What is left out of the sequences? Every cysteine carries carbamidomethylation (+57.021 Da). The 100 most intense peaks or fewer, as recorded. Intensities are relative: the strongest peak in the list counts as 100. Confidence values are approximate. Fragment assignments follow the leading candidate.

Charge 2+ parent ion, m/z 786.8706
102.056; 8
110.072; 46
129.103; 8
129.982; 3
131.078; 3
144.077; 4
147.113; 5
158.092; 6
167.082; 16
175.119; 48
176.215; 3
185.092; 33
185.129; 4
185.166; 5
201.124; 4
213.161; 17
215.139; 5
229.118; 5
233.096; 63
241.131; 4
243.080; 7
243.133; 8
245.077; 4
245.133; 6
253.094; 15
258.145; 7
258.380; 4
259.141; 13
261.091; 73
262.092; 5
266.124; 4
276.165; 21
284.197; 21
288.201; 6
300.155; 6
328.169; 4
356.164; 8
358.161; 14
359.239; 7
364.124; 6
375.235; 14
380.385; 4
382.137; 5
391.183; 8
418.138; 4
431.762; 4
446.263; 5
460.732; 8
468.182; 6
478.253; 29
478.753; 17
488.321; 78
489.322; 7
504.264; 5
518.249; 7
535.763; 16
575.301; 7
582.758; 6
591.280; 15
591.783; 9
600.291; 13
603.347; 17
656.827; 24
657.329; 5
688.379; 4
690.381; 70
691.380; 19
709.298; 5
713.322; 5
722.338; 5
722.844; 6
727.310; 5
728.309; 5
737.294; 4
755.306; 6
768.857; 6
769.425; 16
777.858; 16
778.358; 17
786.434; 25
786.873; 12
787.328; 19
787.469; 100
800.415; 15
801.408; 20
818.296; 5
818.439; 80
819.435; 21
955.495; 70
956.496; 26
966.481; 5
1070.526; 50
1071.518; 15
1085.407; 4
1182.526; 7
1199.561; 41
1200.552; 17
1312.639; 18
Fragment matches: 175.12 y1+, 276.17 y2+, 375.24 y3+, 488.32 y4+, 603.35 y5+, 690.38 y6+, 818.44 y7+, 955.50 y8+, 478.25 y8++, 1070.53 y9+, 535.76 y9++, 1199.56 y10+, 600.29 y10++, 1312.64 y11+, 656.83 y11++, 722.34 y12++, 261.09 b2+, 755.31 b6+, 1085.41 b9+, 158.09 y1-NH3+, 259.14 y2-NH3+, 800.42 y7-H2O+, 801.41 y7-NH3+, 1182.53 y10-NH3+, 591.28 y10-H2O++, 243.08 b2-H2O+, 356.16 b3-H2O+, 737.29 b6-H2O+, 102.06 a1+, 233.10 a2+, 727.31 a6+, 777.86 parent-H2O++, 778.36 parent-NH3++, 786.87 parent++, 185.17 int. LV-CO, 201.12 int. VT, 213.16 int. LV, 215.14 int. IE-CO, 229.12 int. DL, 243.13 int. IE, 245.08 int. ED, 245.13 int. MI, 253.09 int. DH, 266.12 int. HQ, 358.16 int. IED, 364.12 int. EDH-H2O, 382.14 int. EDH, 468.18 int. DHQS, 110.07 imm(H), 262.09 b2+ 13C, 478.75 y8++ 13C, 489.32 y4+ 13C, 591.78 y10-H2O++ 13C, 657.33 y11++ 13C, 691.38 y6+ 13C, 722.84 y12++ 13C, 819.44 y7+ 13C, 956.50 y8+ 13C
Sequences that fit:
1. EMIEDHQSDLVTR, firm
Calculated monoisotopic mass: 1571.7250 Da
Error: +1.1 ppm
Intensity explained: 73%
Bond coverage: 12 of 12
Protein's organism: Neurospora crassa
Observed mass: 1571.727 Da

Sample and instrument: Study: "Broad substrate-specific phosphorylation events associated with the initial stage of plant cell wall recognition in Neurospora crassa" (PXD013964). The sample was sourced from Neurospora crassa. The sample: strain: FGSC 2489; genotype: wild type; medium: Vogel's salts, pre-grown on 2% sucrose; treatment: D-xylose; dose: 2 mM; time: 2 minute. The protease used was trypsin. Data acquired on Q Exactive.